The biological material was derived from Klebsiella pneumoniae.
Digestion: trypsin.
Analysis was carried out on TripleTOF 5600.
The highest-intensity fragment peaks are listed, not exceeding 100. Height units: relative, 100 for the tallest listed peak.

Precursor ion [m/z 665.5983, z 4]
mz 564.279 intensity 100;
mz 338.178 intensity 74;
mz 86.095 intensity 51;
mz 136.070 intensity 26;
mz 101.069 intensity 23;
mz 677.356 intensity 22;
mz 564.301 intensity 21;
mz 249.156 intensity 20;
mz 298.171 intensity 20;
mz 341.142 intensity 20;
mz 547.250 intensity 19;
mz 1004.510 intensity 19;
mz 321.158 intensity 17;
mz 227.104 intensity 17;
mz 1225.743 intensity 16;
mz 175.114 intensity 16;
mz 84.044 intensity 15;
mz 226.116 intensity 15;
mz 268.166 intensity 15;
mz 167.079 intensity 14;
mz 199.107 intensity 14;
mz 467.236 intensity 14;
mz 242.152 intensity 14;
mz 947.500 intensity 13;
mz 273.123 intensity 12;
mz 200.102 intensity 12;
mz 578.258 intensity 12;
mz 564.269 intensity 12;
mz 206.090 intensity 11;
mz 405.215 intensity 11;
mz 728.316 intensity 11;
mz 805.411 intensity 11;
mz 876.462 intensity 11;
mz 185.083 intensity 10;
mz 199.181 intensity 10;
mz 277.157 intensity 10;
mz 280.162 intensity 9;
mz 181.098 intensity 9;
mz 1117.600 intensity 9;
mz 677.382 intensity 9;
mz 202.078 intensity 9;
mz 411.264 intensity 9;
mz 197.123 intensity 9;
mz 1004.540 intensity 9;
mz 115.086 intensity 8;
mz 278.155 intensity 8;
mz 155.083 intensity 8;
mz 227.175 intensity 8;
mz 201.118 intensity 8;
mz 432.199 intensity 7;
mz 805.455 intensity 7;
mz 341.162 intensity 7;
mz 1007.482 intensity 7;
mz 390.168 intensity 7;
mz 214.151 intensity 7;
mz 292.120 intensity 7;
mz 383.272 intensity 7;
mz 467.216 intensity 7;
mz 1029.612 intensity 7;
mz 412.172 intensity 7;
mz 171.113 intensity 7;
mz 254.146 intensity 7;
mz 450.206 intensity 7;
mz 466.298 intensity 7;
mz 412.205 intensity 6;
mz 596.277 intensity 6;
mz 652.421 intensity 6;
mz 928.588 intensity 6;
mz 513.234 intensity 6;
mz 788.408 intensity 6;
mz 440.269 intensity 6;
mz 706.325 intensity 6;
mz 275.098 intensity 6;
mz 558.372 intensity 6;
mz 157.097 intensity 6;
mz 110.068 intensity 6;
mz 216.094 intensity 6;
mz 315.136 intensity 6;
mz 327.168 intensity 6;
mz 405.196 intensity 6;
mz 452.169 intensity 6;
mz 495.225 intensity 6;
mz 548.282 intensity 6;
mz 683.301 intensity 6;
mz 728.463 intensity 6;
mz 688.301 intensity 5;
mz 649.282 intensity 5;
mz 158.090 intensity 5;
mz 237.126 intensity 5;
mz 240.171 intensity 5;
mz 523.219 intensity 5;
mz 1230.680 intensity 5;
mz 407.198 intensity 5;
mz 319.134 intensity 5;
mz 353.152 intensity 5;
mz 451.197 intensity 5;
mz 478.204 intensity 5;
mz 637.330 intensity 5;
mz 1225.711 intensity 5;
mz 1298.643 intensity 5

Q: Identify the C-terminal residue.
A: That is arginine (R).

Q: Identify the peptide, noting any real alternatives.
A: LYQPQDATTNPSLILGAAQIPEYR - confident, 99%

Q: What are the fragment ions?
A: y2 338.18; y3 467.22; y4 564.28; y5 677.36; y6 805.41; y7 876.46; y8 947.50; y9 1004.51; y10 1117.60; y11 1230.68; y23++++ 637.33; b2 277.16; b3 405.22; y1-NH3 158.09; y2-NH3 321.16; y3-NH3 450.21; y4-NH3 547.25; y6-NH3 788.41; b6-NH3 728.32; a2 249.16; int. GAA 200.10; int. PQD 341.14; int. PEY 390.17; immonium E-H2O 84.04; immonium L/I 86.10